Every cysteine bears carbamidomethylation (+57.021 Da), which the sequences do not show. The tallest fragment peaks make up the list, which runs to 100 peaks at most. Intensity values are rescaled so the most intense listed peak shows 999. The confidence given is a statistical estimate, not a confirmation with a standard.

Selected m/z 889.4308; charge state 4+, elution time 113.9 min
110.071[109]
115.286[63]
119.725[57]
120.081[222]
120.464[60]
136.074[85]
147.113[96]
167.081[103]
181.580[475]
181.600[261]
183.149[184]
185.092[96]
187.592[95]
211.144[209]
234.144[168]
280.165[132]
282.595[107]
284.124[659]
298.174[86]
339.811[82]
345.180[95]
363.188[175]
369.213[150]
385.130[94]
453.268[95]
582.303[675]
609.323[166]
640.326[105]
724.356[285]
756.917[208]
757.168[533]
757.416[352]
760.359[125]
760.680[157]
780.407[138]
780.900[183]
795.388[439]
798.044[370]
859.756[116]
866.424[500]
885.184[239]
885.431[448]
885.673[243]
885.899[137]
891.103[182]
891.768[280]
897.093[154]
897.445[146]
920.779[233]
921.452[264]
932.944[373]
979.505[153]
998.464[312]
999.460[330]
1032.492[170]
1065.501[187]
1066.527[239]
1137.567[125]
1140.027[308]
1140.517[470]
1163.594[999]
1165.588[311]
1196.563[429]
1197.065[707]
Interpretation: PLLEKSHCIAEVENDEMPADLPSLAADFVESK
How sure: 90%
Other possibilities: none close
Monoisotopic mass: 3553.6957 Da; Precursor mass error: -0.4 ppm; Share of listed intensity explained: 63%; Bonds covered: 15 of 31; Protein: Albumin (ALB, P02768); Species: Homo sapiens; Residues whose order the peaks leave open: P1-L2, L3-E4, K5-E16, P18-D20, F28-V29
Labelled peaks: imm(H) = 110.07, imm(F) = 120.08, y1 = 147.11, int. PS-H2O = 167.08, a2 = 183.15, int. PS = 185.09, b2 = 211.14, y2 = 234.14, int. LPS-H2O = 280.17, int. PAD = 284.12, int. LPS = 298.17, y3-H2O = 345.18, y3 = 363.19, int. PSLA = 369.21, int. SHC = 385.13, b4 = 453.27, y11 2+ = 582.30, y5 = 609.32, y6 = 724.36, b20 3+ = 760.36, y15 2+ = 780.41, y7 = 795.39, b21 3+ = 798.04, y8 = 866.42, prec-NH3 4+ = 885.18, prec-NH3 4+ 13C = 885.43, b24 3+ = 897.09, b25 3+ = 920.78, b16 2+ = 932.94, y9 = 979.51, b17 2+ = 998.46, y10 = 1066.53, b20 2+ = 1140.03, y11 = 1163.59, b21 2+ = 1196.56, b21 2+ 13C = 1197.07

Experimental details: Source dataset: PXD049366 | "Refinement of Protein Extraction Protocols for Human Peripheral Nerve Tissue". The material is from Homo sapiens. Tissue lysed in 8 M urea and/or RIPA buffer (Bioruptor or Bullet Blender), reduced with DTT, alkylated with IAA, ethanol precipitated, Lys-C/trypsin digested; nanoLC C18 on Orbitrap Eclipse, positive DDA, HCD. The sample: material: sural nerve tissue, fresh frozen; extract: RIPA buffer, Bullet Blender. Proteolysis: trypsin. Measured on Orbitrap Eclipse (HCD).